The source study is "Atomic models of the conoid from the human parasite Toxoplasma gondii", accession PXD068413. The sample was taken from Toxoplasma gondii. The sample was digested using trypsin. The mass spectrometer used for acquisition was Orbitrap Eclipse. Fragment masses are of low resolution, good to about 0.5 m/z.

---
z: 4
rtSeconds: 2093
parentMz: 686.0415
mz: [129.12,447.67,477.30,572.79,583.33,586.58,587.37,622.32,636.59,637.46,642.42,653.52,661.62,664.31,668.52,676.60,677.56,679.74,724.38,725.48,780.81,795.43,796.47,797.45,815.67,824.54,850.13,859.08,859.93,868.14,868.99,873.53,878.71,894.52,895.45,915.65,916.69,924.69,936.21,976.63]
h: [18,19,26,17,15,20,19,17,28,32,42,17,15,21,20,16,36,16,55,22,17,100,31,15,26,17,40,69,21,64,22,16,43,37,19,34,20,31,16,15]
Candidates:
#1 GHEGDIKDC(+57.02)C(+57.02)VSSDSSLVASC(+57.02)GADSK 99%
Error: -0.2 ppm
Intensity explained: 57%
Order taken from the database: G1-H2, E3-V11, S12-D14, G22-K26
Annotated peaks: 795.43 y8; 859.08 b16-H2O²⁺; 868.14 b16²⁺; 724.38 y7; 850.13 y24³⁺; 894.52 y9; 915.65 b17-H2O²⁺; 637.46 y6; 924.69 b17²⁺; 796.47 y8 13C; 636.59 b11²⁺; 477.30 y5; 725.48 y7 13C; 895.45 y9 13C; 129.12 y1-H2O; 780.81 b14²⁺; 824.54 b15²⁺